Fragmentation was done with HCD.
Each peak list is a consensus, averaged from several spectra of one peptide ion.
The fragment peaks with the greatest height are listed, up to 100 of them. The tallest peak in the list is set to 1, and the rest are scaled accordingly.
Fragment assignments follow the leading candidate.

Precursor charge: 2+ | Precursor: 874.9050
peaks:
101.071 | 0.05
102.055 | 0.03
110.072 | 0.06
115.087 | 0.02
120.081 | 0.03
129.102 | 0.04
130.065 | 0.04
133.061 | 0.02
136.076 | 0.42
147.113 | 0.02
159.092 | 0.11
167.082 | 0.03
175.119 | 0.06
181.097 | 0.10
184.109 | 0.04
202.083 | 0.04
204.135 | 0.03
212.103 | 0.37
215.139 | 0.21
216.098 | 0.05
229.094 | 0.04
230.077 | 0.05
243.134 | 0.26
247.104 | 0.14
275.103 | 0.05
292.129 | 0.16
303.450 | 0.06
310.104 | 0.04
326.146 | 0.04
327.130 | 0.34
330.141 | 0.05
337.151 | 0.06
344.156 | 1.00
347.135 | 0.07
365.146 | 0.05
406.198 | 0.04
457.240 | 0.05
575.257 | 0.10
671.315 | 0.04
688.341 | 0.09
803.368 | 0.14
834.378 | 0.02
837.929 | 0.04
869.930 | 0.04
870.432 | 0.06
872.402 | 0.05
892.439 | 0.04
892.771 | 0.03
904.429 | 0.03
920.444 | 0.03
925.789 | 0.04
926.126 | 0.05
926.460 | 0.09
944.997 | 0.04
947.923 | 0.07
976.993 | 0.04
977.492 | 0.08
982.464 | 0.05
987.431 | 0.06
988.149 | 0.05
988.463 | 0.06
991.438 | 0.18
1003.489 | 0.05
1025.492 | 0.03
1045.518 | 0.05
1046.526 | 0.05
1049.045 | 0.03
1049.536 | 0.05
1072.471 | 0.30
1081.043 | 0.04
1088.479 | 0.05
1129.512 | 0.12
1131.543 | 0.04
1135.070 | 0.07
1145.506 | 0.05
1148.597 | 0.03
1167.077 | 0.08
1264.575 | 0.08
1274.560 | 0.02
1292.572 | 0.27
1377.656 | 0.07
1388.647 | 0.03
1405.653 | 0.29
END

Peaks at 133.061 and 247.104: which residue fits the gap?
Observed difference: 114.043. Matching residue: asparagine (N). Residue mass: 114.043.

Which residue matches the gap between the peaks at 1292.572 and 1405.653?
The gap is 113.081, which matches leucine or isoleucine (L/I), residue mass 113.084.

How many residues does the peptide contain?
Residues: 15.

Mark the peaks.
y1 +N 133.06 | y2 +N 247.10 | y3 +P 344.16 | y4 +I 457.24 | b7 872.40 | b8 +D 987.43 | b9 +T 1088.48 | b10 +G 1145.51 | b11 +F 1292.57 | b12 +I 1405.65 | y2-H2O 229.09 | y2-NH3 230.08 | y3-H2O 326.15 | y3-NH3 327.13 | b11-H2O 1274.56 | a11 1264.58 | a12 1377.66 | int. PN-CO 184.11 | int. PN 212.10 | int. SQ 216.10 | int. QY 292.13 | imm. Q 101.07 | imm. H 110.07 | imm. F 120.08 | imm. Y 136.08 | imm. W 159.09

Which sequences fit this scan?
LGWSQYHDTGFIPNN
Match probability: 0.99
Competing matches: none

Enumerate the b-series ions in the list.
b7, b8, b9, b10, b11 and b12.

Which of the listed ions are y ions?
y1, y2, y3 and y4.

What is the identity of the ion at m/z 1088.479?
The peak at m/z 1088.479 is the ion b9, which here means the first 9 residues (LGWSQYHDT), charge 1+.